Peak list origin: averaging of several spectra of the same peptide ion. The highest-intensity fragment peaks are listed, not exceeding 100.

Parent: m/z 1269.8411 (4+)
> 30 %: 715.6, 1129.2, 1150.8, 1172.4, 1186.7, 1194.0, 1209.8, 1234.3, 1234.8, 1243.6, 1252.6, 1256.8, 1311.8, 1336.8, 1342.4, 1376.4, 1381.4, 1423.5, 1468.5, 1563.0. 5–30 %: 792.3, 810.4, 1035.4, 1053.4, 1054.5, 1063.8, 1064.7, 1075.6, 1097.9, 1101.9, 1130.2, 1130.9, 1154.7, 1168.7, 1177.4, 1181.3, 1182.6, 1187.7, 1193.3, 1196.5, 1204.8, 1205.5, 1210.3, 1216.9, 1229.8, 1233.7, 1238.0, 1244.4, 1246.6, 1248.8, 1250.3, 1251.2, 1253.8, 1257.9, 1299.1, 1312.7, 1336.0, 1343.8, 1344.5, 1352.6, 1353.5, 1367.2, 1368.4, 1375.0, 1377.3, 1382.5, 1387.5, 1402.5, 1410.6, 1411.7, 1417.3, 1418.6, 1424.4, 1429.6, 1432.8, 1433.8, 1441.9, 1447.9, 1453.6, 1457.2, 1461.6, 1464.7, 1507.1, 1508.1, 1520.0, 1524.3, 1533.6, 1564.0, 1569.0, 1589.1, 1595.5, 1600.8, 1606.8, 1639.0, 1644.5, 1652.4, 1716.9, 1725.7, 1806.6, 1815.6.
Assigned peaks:
y12 1429.6
y12(2+) 715.6
y19(2+) 1129.2
y20(2+) +D 1186.7
y22(2+) +HI 1311.8
y23(2+) +E 1376.4
y24(2+) +I 1432.8
y25(2+) +A 1468.5
y29(3+) 1150.8
y34(3+) 1342.4
b7 810.4
b10 +GAD 1053.4
b11 +E 1182.6
b25(2+) 1410.6
b7-18 792.3
b10-18 1035.4
b13-17 or b24(2+) 1353.5
b10 iso1 1054.5
Interpretation: ELNSNHDGADETSEKEQQEAIEHIDEVQNEIDRLNEQASEEILK
Confidence: very strong, 99%
Backbone bonds with an ion: 11 of 43
Stretches of unproven order: E1-D7, G8-D10, T12-K15, E16-E19, H23-I24, E26-D32, R33-K44

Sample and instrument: Sampled organism(s): Rattus norvegicus. Fragmentation: CID. Fragments were measured at unit resolution, so match them within 0.5 m/z.